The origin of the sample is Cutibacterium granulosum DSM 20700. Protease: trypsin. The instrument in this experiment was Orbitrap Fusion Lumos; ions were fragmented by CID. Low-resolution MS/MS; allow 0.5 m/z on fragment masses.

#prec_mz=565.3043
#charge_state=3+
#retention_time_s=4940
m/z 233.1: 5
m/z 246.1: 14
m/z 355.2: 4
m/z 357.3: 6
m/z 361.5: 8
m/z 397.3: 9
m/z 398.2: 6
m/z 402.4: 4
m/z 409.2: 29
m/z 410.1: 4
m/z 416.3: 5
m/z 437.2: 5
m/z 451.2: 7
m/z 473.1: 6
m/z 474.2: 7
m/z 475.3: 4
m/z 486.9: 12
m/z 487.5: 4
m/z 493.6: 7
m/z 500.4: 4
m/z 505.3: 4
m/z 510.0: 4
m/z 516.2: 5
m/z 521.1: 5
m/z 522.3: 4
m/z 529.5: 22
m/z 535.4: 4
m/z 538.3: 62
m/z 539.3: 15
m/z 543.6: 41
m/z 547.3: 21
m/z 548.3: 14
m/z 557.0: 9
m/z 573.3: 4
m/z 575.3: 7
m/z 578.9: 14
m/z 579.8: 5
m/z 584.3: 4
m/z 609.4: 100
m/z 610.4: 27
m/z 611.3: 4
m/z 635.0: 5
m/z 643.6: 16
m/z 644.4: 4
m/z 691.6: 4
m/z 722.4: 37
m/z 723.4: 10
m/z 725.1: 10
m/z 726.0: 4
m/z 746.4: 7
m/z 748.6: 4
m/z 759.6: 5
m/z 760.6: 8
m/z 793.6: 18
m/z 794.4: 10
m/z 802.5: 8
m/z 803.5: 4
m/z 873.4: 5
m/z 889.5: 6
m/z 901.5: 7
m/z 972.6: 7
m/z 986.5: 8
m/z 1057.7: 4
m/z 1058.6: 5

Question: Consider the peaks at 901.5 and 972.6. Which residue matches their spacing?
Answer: Gap: 71.1 | Match: alanine (A) | Residue mass: 71.0

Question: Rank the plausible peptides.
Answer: VKDMVTGAVALAEYAR
Probability: 99%

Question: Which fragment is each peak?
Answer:
y5	609.4
y4	538.3
b11++	543.6
y6	722.4
y3	409.2
y5 13C	610.4
y7	793.6
b13++	643.6
y4 13C	539.3
b12++	578.9
y2	246.1
b10++	486.9
y7 13C	794.4
y6 13C	723.4
b14++ or y14-H2O++	725.1
y7++	397.3
b8	802.5
b15++	760.6
b9	901.5
b4	474.2
b10	972.6
b8 13C	803.5
y3 13C	410.1
b5	573.3

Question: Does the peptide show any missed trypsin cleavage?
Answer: Missed cleavages: 1; C-terminal to K2.

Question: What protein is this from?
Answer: Fructose-bisphosphate aldolase (H641_04568, U1GFN0), residues 65 to 80 (not unique: other genes encoding it, 1).

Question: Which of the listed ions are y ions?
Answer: y2, y3, y4, y5, y6 and y7.

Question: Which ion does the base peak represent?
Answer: For m/z 609.4, the assignment is y5: the last 5 residues (AEYAR), charge 1+.